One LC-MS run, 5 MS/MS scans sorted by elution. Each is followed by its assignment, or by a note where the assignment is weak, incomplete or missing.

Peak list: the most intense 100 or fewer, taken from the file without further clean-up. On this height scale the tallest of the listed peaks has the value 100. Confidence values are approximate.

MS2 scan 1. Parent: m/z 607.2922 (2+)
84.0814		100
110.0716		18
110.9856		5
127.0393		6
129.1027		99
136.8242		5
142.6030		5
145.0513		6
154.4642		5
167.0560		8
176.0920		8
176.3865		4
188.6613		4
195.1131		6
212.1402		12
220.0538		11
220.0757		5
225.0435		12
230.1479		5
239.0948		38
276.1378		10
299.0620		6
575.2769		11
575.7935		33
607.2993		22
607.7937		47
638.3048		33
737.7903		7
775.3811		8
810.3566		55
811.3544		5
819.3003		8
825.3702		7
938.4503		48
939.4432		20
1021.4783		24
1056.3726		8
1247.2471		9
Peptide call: not identified

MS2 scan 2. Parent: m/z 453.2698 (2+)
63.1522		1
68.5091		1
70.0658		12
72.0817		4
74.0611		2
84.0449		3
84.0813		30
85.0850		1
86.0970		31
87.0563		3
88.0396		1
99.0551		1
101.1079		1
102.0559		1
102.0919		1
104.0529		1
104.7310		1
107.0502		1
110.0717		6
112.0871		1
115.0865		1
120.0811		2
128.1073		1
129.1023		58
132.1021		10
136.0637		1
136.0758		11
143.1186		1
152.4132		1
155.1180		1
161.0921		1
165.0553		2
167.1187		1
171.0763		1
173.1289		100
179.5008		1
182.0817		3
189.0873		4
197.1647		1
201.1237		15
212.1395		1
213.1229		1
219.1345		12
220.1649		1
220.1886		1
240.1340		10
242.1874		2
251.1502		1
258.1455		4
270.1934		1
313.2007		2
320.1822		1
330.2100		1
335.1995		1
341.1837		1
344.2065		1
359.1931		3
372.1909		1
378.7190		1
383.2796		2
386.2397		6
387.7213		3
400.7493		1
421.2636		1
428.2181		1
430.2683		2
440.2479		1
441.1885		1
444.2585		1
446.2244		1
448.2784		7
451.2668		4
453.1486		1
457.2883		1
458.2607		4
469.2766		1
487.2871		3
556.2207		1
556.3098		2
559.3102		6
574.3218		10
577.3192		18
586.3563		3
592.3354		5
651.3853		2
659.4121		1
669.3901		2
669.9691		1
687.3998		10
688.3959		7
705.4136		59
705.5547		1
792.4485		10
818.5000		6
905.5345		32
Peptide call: SLKEKTSL [0.99]
Backbone bonds with an ion: 7 of 7; Taxon: Homo sapiens; Order not shown by the fragments: none
Peaks accounted for:
T immonium: 74.0611
E-H2O immonium: 84.0449
K-NH3 immonium: 84.0813
K-NH3 immonium isotope: 85.0850
L/I immonium: 86.0970
K immonium: 101.1079
E immonium: 102.0559
y1: 132.1021
internal TS-CO: 161.0921
internal TS-H2O: 171.0763
a2: 173.1289
internal TS: 189.0873
b2: 201.1237
y2: 219.1345
internal KE-H2O: 240.1340
internal LK: 242.1874
internal KE: 258.1455
y3: 320.1822
b6-H2O++: 335.1995
internal EKT-H2O: 341.1837
b6++: 344.2065
internal EKT: 359.1931
b7-H2O++: 378.7190
internal KEK: 386.2397
b7++: 387.7213
y7-H2O++: 400.7493
y4-H2O: 430.2683
b4-H2O: 440.2479
internal EKTS: 446.2244
y4: 448.2784
b4: 458.2607
internal KEKT: 487.2871
y5-H2O: 559.3102
y5: 577.3192
b5: 586.3563
a6: 659.4121
b6-H2O: 669.3901
b6: 687.3998
y6: 705.4136
y7: 818.5000
p: 905.5345

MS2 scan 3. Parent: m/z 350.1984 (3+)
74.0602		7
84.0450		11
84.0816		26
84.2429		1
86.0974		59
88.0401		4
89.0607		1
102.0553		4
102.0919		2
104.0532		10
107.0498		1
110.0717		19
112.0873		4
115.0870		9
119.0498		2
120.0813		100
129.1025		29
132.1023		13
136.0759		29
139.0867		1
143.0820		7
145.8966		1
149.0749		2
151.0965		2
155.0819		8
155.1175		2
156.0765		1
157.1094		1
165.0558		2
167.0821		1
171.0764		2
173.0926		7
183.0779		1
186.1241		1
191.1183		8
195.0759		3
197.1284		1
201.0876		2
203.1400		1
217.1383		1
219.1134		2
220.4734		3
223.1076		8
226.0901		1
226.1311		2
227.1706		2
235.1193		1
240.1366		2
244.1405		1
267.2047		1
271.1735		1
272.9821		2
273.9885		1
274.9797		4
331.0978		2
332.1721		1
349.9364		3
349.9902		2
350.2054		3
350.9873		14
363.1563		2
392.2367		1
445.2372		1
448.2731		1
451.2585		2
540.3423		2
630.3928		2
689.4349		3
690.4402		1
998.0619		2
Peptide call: unassigned

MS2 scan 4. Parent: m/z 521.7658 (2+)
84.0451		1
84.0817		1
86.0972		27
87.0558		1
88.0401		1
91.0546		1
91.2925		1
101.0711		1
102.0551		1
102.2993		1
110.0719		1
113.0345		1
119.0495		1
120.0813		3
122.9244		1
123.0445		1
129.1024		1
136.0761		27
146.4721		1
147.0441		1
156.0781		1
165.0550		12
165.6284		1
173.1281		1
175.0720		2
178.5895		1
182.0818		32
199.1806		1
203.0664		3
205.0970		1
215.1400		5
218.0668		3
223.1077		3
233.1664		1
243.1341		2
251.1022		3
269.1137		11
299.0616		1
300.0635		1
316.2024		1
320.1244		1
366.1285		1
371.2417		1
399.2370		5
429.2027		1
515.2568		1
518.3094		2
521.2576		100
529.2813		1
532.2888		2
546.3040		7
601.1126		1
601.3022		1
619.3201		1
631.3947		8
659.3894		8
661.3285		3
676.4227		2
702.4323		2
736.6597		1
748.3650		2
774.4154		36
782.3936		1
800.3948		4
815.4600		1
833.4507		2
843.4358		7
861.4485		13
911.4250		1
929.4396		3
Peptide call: LERFIDSY [0.95]
Backbone bonds with an ion: 7 of 7; Taxon: Homo sapiens; Order not shown by the fragments: none
Peaks accounted for:
E-H2O immonium: 84.0451
L/I immonium: 86.0972
D immonium: 88.0401
E immonium: 102.0551
F immonium: 120.0813
Y immonium: 136.0761
internal DS-CO: 175.0720
y1: 182.0818
internal DS: 203.0664
a2: 215.1400
b2: 243.1341
y2-H2O: 251.1022
y2: 269.1137
y3-H2O: 366.1285
a3: 371.2417
b3: 399.2370
a4: 518.3094
b4-NH3: 529.2813
internal RFID: 532.2888
b4: 546.3040
a5: 631.3947
b5: 659.3894
b6: 774.4154
y6: 800.3948
a7: 833.4507
b7-H2O: 843.4358
b7: 861.4485
y7-H2O: 911.4250
y7: 929.4396

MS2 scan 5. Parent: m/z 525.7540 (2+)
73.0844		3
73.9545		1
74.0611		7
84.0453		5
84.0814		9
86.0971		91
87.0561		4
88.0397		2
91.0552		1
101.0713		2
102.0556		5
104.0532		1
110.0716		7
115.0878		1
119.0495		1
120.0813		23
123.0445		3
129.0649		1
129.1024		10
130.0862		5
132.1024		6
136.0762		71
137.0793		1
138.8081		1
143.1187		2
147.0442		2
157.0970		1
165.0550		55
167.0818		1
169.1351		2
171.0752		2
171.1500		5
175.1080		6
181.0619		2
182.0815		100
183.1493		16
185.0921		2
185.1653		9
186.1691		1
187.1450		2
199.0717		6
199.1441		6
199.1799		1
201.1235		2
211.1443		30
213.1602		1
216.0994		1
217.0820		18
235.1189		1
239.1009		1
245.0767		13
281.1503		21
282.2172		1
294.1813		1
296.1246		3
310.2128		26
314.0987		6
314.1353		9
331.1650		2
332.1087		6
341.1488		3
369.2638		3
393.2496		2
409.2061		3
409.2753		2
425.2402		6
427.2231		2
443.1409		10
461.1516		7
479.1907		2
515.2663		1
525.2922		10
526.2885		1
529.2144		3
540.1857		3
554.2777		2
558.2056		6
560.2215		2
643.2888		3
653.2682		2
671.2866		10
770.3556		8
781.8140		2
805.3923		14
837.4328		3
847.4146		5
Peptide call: not identified

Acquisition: Sample organism: Homo sapiens. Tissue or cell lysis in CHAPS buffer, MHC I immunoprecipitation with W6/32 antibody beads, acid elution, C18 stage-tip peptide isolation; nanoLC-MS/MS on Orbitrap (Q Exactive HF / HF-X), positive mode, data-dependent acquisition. Sample details: extract: MHC class I immunoprecipitated peptides. The analysis was done without digesting the sample with a protease.